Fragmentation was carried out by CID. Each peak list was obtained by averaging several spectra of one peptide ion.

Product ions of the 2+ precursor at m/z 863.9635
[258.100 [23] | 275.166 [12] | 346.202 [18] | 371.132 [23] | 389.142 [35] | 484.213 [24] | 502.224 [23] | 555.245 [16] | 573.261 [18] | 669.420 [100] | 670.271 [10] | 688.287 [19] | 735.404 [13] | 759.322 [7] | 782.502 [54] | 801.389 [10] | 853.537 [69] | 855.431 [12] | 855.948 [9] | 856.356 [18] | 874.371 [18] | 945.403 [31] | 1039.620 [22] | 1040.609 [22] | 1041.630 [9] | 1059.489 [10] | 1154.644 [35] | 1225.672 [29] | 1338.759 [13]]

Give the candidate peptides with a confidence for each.
EQMLADWALPLLAQK (99%)

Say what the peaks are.
* 275.166 = y2
* 346.202 = y3
* 669.420 = y6
* 782.502 = y7
* 853.537 = y8
* 1039.620 = y9
* 1154.644 = y10
* 1225.672 = y11
* 1338.759 = y12
* 735.404 = y13(2+)
* 258.100 = b2
* 389.142 = b3
* 502.224 = b4
* 573.261 = b5
* 688.287 = b6
* 874.371 = b7
* 945.403 = b8
* 371.132 = b3-H2O
* 484.213 = b4-H2O
* 555.245 = b5-H2O
* 670.271 = b6-H2O
* 856.356 = b7-H2O
* 855.431 = p-NH3(2+)
* 1040.609 = y9 iso1
* 1041.630 = y9 iso2

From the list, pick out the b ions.
b2, b3, b4, b5, b6, b7 and b8.

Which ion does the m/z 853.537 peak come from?
The peak at m/z 853.537 comes from y8, that is, the last 8 residues (ALPLLAQK), charge 1+.